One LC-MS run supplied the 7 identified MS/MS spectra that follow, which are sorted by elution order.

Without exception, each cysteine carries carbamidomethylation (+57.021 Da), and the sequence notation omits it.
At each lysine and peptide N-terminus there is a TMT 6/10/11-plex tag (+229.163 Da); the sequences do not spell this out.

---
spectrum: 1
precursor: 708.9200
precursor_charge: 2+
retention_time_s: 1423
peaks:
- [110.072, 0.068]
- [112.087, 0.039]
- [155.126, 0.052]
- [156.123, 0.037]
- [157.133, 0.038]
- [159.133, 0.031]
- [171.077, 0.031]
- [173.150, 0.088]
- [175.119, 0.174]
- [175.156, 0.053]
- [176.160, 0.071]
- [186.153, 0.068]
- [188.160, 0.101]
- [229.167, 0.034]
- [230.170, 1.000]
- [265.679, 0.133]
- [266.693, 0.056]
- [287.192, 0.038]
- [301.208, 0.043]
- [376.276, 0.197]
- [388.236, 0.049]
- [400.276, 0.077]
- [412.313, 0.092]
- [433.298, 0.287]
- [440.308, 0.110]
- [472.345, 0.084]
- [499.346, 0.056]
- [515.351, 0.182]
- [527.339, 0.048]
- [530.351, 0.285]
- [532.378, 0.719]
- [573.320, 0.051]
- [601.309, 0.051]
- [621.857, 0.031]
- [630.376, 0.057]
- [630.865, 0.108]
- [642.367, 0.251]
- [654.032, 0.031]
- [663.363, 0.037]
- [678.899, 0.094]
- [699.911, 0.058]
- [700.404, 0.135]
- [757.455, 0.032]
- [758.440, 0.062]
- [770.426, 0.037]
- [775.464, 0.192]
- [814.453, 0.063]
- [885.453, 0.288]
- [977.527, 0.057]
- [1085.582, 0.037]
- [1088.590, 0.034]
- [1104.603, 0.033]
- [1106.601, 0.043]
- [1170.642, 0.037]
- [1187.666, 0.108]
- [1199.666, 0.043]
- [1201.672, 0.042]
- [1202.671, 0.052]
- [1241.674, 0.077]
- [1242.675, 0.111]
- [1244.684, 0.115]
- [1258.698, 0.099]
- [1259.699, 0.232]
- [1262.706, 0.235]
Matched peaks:
175.119,y1
532.378,y2
775.464,y4
388.236,y4 2+
977.527,y6
440.308,b2
527.339,b3
642.367,b4
770.426,b5
885.453,b6
621.857,b7 2+
515.351,y2-NH3
630.376,y3-NH3
757.455,y4-H2O
758.440,y4-NH3
412.313,a2
499.346,a3
699.911,precursor-H2O 2+
700.404,precursor-NH3 2+
112.087,Imm-R-NH3
230.170,cleaved tag
Peptide matches:
1) PLSDQDKR: high, 99%

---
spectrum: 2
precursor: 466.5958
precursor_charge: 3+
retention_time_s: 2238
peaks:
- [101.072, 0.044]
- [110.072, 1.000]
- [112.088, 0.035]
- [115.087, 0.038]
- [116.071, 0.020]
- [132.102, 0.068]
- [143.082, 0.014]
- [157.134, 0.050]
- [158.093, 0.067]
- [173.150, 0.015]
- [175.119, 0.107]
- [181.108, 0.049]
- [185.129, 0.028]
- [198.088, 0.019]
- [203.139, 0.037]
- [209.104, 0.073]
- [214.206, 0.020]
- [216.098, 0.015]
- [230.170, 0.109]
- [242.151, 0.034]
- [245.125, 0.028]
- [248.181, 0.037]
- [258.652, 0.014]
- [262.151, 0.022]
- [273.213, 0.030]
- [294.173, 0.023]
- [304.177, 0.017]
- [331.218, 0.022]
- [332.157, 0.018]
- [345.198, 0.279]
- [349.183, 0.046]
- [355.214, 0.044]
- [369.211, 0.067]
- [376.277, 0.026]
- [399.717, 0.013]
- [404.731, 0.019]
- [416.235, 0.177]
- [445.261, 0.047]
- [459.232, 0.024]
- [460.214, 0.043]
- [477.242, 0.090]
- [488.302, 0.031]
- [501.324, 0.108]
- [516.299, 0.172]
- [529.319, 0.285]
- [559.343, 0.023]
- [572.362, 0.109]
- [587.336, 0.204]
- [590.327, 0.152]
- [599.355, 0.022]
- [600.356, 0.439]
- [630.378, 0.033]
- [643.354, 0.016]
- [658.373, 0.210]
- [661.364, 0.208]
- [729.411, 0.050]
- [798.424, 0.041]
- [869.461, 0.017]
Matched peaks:
175.119,y1
262.151,y2
349.183,y3
477.242,y4
590.327,y5
661.364,y6
798.424,y7
399.717,y7 2+
869.461,y8
345.198,b1
416.235,b2
529.319,b3
600.356,b4
369.211,b5 2+
404.731,b6 2+
158.093,y1-NH3
245.125,y2-NH3
332.157,y3-NH3
459.232,y4-H2O
460.214,y4-NH3
643.354,y6-H2O
516.299,b8-H2O 2+
501.324,a3
572.362,a4
157.134,int. AL-CO
181.108,int. AH-CO
185.129,int. AL
198.088,int. QS-H2O
209.104,int. AH
216.098,int. QS
242.151,int. LQ
101.072,Imm-Q
110.072,Imm-H
112.088,Imm-R-NH3
230.170,cleaved tag
Peptide matches:
1) N[Deamidated]ALAHALQSSR: high, 99%

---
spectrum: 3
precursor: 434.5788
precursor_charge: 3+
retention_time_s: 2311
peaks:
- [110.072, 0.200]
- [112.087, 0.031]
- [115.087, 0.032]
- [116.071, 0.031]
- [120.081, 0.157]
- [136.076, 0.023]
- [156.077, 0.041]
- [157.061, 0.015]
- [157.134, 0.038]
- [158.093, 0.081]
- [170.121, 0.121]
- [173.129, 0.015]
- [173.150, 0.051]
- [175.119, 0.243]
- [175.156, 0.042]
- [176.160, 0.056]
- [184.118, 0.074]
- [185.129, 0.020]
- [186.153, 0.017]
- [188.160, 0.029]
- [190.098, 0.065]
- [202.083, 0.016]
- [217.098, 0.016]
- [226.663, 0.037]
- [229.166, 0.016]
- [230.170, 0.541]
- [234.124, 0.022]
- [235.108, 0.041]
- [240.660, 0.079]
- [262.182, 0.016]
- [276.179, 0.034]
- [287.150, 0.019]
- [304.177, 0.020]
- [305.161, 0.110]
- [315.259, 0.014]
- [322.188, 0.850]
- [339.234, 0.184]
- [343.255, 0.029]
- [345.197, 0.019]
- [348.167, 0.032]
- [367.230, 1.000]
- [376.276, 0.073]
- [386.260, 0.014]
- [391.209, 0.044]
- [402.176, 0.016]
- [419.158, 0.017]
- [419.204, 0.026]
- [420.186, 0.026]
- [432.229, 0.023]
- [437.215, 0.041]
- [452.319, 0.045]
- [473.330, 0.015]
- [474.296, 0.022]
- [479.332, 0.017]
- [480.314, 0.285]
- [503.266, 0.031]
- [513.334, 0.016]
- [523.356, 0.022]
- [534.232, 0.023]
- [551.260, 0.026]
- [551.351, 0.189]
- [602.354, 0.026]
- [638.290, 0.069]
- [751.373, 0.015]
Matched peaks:
175.119,y1
322.188,y2
437.215,y3
551.260,y4
638.290,y5
751.373,y6
367.230,b1
184.118,b1 2+
480.314,b2
240.660,b2 2+
551.351,b3
276.179,b3 2+
158.093,y1-NH3
304.177,y2-H2O
305.161,y2-NH3
419.204,y3-H2O
420.186,y3-NH3
534.232,y4-NH3
339.234,a1
452.319,a2
523.356,a3
157.134,int. LA-CO
185.129,int. LA
202.083,int. SN
110.072,Imm-H
112.087,Imm-R-NH3
120.081,Imm-F
230.170,cleaved tag
Peptide matches:
1) HLALSNN[Deamidated]FR: high, 99%

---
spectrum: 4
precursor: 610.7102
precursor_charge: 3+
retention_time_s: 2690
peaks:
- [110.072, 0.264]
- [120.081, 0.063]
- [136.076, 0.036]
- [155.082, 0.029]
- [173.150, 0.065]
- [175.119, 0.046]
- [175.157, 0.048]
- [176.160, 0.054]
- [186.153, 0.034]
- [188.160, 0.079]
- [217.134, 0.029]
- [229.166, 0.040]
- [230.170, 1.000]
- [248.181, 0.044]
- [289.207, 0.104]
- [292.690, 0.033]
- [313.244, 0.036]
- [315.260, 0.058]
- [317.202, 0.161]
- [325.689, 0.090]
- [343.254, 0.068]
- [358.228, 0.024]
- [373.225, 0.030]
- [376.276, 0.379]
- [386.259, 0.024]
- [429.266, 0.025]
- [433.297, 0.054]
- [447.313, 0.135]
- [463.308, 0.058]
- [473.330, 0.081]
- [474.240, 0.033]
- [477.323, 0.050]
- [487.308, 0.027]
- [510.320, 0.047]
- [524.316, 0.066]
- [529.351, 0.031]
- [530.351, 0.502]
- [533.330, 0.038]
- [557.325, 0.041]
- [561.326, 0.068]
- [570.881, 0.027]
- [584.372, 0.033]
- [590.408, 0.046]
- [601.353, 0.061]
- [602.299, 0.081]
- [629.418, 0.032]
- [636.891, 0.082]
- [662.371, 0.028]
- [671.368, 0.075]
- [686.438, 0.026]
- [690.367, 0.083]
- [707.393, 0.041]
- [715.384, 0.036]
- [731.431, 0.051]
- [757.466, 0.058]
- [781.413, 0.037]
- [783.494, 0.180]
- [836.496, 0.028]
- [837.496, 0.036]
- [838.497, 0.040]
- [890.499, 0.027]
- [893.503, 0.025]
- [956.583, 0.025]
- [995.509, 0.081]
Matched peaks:
376.276,y1
433.297,y2
530.351,y3
629.418,y4
686.438,y5
783.494,y6
570.881,y7 2+
757.466,y10 2+
317.202,b1
561.326,b3
690.367,b4
524.316,b5 2+
601.353,b7 2+
289.207,a1
386.259,a2
533.330,a3
662.371,a4
731.431,int. PFEK
120.081,Imm-F
230.170,cleaved tag
Peptide matches:
1) SPFEKPGVPGK: high, 99%

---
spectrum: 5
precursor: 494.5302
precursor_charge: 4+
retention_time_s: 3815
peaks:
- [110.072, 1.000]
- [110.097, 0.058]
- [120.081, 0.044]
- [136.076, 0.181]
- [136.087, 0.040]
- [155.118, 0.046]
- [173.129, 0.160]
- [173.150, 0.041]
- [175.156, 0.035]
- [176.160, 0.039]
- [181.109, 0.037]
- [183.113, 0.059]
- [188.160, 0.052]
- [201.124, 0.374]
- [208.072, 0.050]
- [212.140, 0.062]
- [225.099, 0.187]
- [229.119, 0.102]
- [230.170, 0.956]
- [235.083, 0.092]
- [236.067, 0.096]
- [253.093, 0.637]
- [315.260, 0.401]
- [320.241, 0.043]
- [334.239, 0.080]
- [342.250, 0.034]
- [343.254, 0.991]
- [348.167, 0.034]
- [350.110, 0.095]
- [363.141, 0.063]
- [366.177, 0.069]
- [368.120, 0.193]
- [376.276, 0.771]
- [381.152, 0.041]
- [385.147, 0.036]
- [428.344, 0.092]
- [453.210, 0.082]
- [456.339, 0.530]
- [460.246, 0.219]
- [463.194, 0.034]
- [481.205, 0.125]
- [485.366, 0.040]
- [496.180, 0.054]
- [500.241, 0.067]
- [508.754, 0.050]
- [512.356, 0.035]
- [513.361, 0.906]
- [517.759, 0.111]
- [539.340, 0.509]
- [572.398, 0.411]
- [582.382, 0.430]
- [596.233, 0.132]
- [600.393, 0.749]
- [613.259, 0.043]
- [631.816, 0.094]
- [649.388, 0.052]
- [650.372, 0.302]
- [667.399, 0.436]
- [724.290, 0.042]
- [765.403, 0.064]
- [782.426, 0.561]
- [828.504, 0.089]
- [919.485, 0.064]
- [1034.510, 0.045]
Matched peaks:
376.276,y1
539.340,y2
667.399,y3
782.426,y4
919.485,y5
460.246,y5 2+
1034.510,y6
517.759,y6 2+
631.816,y8 2+
343.254,b1
456.339,b2
513.361,b3
600.393,b4
828.504,b6
649.388,y3-H2O
650.372,y3-NH3
765.403,y4-NH3
508.754,y6-H2O 2+
582.382,b4-H2O
315.260,a1
428.344,a2
485.366,a3
572.398,a4
173.129,int. SL-CO
183.113,int. SL-H2O
201.124,int. SL
225.099,int. DH-CO
229.119,int. LD
253.093,int. DH
366.177,int. IDH
368.120,int. DHN[Deamidated]
381.152,int. HN[Deamidated]Q
481.205,int. DIDH
496.180,int. DHN[Deamidated]Q
110.072,Imm-H
136.076,Imm-Y
230.170,cleaved tag
Peptide matches:
1) LLGSLDIDHN[Deamidated]QYK: high, 99%

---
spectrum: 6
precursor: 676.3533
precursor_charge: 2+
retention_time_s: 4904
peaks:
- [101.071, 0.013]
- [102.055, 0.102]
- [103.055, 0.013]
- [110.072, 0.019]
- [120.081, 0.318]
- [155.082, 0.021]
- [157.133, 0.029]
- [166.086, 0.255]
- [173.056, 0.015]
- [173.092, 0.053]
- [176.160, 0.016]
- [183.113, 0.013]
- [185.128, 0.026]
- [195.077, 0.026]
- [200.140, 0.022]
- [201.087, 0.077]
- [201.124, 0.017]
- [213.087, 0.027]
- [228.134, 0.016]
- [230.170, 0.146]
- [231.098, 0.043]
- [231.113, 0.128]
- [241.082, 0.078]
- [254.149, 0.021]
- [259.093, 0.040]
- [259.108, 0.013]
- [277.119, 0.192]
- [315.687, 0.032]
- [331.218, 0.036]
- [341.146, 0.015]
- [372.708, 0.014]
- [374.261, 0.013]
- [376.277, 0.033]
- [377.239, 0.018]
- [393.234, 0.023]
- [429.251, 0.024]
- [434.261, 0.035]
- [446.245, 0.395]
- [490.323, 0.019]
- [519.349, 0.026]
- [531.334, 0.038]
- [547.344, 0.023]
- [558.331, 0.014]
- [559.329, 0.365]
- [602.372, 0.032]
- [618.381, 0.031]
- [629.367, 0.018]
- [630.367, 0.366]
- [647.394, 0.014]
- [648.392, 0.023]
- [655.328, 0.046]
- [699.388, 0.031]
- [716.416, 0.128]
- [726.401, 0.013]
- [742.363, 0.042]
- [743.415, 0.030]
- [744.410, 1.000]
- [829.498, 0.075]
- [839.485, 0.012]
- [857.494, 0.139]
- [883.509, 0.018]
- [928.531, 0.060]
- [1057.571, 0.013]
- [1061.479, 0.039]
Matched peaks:
166.086,y1
331.218,b1
446.245,b2
559.329,b3
630.367,b4
744.410,b5
857.494,b6
928.531,b7
1057.571,b8
277.119,y2-H2O
726.401,b5-H2O
839.485,b6-H2O
531.334,a3
602.372,a4
716.416,a5
829.498,a6
157.133,int. IA-CO
173.092,int. AE-CO
185.128,int. IA
200.140,int. NL-CO
201.087,int. AE
228.134,int. NL
231.098,int. EE-CO
241.082,int. EE-H2O
259.093,int. EE
102.055,Imm-E
120.081,Imm-F
230.170,cleaved tag
Peptide matches:
1) TDIANLAEEF: high, 99%
Cleavage: one end was not made by the enzyme

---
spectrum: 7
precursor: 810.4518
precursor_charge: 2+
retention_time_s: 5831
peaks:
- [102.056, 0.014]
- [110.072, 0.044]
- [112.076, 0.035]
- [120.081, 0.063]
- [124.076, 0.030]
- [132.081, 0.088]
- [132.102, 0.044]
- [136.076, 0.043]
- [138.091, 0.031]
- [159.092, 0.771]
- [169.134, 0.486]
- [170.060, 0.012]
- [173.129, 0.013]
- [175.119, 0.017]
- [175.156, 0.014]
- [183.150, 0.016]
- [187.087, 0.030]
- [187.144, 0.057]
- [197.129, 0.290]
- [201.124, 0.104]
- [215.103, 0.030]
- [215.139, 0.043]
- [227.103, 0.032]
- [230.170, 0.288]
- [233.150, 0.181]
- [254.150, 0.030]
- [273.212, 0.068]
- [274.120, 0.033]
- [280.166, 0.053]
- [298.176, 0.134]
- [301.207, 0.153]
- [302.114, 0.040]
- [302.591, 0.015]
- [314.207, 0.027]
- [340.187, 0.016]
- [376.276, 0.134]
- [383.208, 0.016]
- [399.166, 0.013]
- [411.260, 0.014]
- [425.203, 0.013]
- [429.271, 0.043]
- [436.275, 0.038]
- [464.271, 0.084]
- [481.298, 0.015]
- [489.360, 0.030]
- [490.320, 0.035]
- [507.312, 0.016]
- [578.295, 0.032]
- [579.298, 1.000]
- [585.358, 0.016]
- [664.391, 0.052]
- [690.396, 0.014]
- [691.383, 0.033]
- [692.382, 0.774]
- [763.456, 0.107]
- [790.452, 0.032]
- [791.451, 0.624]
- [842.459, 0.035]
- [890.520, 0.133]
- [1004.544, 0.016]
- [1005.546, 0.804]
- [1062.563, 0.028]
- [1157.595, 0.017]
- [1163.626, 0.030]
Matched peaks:
132.102,y1
233.150,y2
429.271,y4
301.207,b1
464.271,b2
579.298,b3
692.382,b4
791.451,b5
890.520,b6
1005.546,b7
215.139,y2-H2O
314.207,y3-H2O
411.260,y4-H2O
273.212,a1
436.275,a2
664.391,a4
763.456,a5
169.134,int. PV-CO
173.129,int. VT-CO
197.129,int. PV
201.124,int. VT
215.103,int. VD
274.120,int. DW-CO
280.166,int. PVT-H2O
298.176,int. PVT
302.114,int. DW
383.208,int. WPV
399.166,int. DWP
136.076,Imm-Y
159.092,Imm-W
230.170,cleaved tag
Peptide matches:
1) AYDLVVDWPVTL: high, 99%
Cleavage: one end was not made by the enzyme

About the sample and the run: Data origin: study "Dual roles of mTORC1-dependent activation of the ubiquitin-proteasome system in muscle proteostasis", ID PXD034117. The sample was prepared from Mus musculus. Experimental condition: material: skeletal muscle. Proteins were cut into peptides with trypsin. Mass spectrometer: Q Exactive HF.